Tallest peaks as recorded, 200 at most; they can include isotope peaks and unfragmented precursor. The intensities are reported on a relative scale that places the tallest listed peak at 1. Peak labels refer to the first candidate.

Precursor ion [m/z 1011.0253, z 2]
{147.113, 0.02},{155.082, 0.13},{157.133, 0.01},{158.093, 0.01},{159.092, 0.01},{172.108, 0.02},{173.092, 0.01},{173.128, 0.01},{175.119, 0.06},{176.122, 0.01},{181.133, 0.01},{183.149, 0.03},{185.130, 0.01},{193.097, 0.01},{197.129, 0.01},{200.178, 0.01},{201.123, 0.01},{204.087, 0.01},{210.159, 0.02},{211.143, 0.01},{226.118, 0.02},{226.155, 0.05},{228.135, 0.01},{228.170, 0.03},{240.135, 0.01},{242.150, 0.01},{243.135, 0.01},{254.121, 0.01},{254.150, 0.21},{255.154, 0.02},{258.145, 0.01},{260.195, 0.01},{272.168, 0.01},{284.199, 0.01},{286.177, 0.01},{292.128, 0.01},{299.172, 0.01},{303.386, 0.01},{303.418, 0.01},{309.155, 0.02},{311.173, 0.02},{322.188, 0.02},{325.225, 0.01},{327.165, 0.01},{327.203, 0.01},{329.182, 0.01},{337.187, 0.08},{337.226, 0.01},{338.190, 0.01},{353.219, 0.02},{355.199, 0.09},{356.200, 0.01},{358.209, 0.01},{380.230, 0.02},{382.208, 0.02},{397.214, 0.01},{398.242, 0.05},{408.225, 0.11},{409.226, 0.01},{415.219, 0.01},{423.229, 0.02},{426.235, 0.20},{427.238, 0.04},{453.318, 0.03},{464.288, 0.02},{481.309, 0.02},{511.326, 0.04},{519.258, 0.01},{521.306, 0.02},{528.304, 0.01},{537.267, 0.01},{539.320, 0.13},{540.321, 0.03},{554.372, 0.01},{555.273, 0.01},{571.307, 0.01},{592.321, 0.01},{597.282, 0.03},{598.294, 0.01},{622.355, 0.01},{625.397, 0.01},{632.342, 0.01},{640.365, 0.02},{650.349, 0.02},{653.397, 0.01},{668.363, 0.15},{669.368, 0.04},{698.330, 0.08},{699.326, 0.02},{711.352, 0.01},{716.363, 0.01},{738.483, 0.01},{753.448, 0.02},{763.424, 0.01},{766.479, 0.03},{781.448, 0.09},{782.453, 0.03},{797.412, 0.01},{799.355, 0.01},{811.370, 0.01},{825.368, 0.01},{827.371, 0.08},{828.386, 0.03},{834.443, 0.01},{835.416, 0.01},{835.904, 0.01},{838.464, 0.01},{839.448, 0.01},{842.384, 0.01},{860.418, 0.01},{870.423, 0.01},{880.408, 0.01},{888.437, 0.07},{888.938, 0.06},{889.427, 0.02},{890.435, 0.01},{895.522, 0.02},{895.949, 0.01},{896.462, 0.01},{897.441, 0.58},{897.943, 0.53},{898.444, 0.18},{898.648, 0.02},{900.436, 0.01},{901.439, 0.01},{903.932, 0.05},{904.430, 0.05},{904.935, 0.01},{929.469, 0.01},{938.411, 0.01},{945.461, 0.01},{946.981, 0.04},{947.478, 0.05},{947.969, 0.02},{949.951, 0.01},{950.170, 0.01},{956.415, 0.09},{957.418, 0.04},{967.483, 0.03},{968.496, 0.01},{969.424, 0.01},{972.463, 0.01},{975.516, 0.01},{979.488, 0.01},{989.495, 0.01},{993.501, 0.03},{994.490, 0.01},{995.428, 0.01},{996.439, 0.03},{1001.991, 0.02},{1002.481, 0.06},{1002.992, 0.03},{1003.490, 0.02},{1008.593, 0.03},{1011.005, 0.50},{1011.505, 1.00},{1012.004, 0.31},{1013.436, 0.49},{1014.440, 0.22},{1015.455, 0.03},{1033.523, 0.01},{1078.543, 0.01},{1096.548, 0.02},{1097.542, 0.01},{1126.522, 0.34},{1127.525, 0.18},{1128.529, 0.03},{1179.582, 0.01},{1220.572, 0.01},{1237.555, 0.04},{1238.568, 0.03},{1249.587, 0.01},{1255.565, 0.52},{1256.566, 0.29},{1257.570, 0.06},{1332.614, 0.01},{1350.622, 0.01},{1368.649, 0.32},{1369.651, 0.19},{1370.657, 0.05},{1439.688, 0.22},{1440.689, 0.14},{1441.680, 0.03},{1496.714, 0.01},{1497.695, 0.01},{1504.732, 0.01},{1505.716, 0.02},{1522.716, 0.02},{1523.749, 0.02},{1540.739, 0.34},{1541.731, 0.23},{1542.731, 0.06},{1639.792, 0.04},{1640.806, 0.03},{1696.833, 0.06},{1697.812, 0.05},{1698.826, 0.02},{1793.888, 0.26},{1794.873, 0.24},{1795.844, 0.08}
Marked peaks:
mz,ion
175.119,y1 +R
322.188,y2 +F
423.229,y3 +T
597.282,y4 +C[+71.0371]
698.330,y5 +T
827.371,y6 +E
956.415,y7 +E
1013.436,y8 +G
1126.522,y9 +L
1255.565,y10 +E
1368.649,y11 +I
1439.688,y12 +A
1540.739,y13 +T
1639.792,y14 +V
1696.833,y15 +G
1793.888,y16 +P
897.441,y16 2+
946.981,y17 2+ +V
228.170,b2 +KV
325.225,b3 +P
481.309,b5 +GV
653.397,b7 +TA
766.479,b8 +I
895.522,b9 +E
1008.593,b10 +L
158.093,y1-NH3
938.411,y7-H2O
995.428,y8-H2O
1237.555,y10-H2O
1350.622,y11-H2O
711.352,y12-H2O 2+
1522.716,y13-H2O
888.437,y16-H2O 2+
210.159,b2-H2O
211.143,b2-NH3
464.288,b5-NH3
200.178,a2
453.318,a5
738.483,a8
155.082,internal PG
157.133,internal AI-CO
173.092,internal TA
173.128,internal VT-CO
185.130,internal AI
197.129,internal VP
201.123,internal VT
240.135,internal GVT-H2O
243.135,internal IE
254.150,internal VPG
258.145,internal GVT
286.177,internal TAI
329.182,internal GVTA
353.219,internal VPGV
355.199,internal PGVT
415.219,internal TAIE
426.235,internal PGVTA
539.320,internal PGVTAI
176.122,y1 isotope
255.154,internal VPG isotope
356.200,internal PGVT isotope
427.238,internal PGVTA isotope
540.321,internal PGVTAI isotope
699.326,y5 isotope
888.938,y16-H2O 2+ isotope
897.943,y16 2+ isotope
898.444,y16 2+ 2nd isotope
947.478,y17 2+ isotope
957.418,y7 isotope
1014.440,y8 isotope
1127.525,y9 isotope
1128.529,y9 2nd isotope
1238.568,y10-H2O isotope
1256.566,y10 isotope
1257.570,y10 2nd isotope
1369.651,y11 isotope
1370.657,y11 2nd isotope
1440.689,y12 isotope
1441.680,y12 2nd isotope
1541.731,y13 isotope
1542.731,y13 2nd isotope
1640.806,y14 isotope
Possible sequences:
  KVPGVTAIELGEETC[+71.0371]TFR - probable, 90%
Modified residues: propionamide on C15
Theoretical neutral mass: 2020.0299 Da
Bond coverage: 17 of 17
Precursor neutral mass: 2020.036 Da
Order not shown by the fragments: none

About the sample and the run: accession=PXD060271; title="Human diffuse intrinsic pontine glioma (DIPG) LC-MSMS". The material is from Homo sapiens. Whole cell lysates pulled down with anti-Flag affinity gel; eluates run on SDS-PAGE, Coomassie-stained, all bands excised and in-gel digested; LC-MS/MS on Q Exactive HF; proteins searched against human UniProt at 1% FDR. Conditions of this sample: material: cells; extract: anti-Flag immunoprecipitation. Cleaved with trypsin. Measured on Q Exactive HF (HCD).